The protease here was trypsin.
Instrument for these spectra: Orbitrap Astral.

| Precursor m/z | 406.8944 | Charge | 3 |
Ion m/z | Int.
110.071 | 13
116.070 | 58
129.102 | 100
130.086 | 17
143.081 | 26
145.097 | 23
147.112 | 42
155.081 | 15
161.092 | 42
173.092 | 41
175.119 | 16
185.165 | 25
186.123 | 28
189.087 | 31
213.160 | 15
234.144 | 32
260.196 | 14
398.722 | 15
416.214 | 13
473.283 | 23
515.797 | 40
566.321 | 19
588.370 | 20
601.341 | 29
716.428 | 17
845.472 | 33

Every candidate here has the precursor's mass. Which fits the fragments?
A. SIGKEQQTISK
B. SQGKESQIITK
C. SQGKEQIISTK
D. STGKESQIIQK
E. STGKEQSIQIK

It's E: STGKEQSIQIK.

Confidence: 99%
Fragment ions: y1-H2O at 129.102 | y1 at 147.112 | a2 at 161.092 | y9++ at 515.797 | y7 at 845.472 | b2 at 189.087 | y5 at 588.370 | y10++ at 566.321 | y6 at 716.428 | y1-NH3 at 130.086 | y2 at 260.196 | b8++ at 416.214